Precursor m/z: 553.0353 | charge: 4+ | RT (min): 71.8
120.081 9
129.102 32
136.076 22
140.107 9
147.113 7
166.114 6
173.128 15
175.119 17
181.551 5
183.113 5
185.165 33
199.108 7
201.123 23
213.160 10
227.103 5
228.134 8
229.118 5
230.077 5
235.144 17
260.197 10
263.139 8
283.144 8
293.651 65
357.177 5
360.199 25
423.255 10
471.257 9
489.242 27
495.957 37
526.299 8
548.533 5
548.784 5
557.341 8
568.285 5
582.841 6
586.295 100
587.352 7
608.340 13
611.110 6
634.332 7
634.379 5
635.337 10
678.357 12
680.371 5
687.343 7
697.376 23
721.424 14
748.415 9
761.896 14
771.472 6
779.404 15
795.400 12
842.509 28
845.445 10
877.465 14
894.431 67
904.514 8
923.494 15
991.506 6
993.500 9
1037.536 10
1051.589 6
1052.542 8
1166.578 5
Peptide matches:
1) DLKNPDRVLIGGDETPEGQR (0.99)
Modified residues: none
Chemical formula: C92H153N29O34
Error: -0.6 ppm
Share of listed intensity explained: 39%
Cleavages seen: 10 of 19
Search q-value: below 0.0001
From protein: UDP-glucose 6-dehydrogenase (UGDH, O60701)
Taxon: Homo sapiens
Interpreted peaks: 175.119 is y1, 201.123 is a2, 228.134 is internal IGG, 229.118 is b2, 230.077 is internal GGD, 293.651 is y5++, 360.199 is y3, 471.257 is b4, 489.242 is y4, 526.299 is b9++, 548.533 is parent-H2O++++, 548.784 is parent-NH3++++, 568.285 is y5-H2O, 582.841 is b10++, 586.295 is y5, 687.343 is y6, 697.376 is b13++, 761.896 is b14++, 1051.589 is b9

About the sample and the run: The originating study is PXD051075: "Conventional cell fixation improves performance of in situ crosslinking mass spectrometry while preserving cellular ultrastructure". Organisms in this study: Escherichia coli and Homo sapiens. Recorded for this sample: strain: A549; material: cells; treatment: no fixation; dose: 1 mM labeling reagent; time: 30 min labeling; medium: Ham's F-12K with 10% FBS. Proteolysis was carried out with trypsin. Fragmentation by HCD; spectra measured on Orbitrap Eclipse.